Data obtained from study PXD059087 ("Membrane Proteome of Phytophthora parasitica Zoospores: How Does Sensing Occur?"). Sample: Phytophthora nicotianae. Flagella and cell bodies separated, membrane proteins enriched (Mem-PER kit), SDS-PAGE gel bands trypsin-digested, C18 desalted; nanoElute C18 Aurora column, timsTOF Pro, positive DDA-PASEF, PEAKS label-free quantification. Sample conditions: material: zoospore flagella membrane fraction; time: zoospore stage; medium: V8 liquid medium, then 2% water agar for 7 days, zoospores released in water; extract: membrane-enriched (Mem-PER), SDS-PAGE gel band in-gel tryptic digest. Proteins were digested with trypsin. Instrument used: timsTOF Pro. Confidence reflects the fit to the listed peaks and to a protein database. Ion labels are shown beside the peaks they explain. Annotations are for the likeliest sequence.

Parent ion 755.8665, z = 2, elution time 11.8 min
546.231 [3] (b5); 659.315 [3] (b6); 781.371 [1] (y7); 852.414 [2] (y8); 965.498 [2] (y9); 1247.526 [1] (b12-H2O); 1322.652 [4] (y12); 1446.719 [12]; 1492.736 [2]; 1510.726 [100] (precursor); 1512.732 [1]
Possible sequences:
* STYGHIATM(ox)AESVK | 0.90
Theoretical neutral mass: 1509.7133 Da | Mass error: +3.4 ppm | Backbone bonds with an ion: 4 of 13 | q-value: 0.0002 | Observed mass: 1509.718 Da | Stretches of unproven order: S1-T2, Y3-H5, T8-K14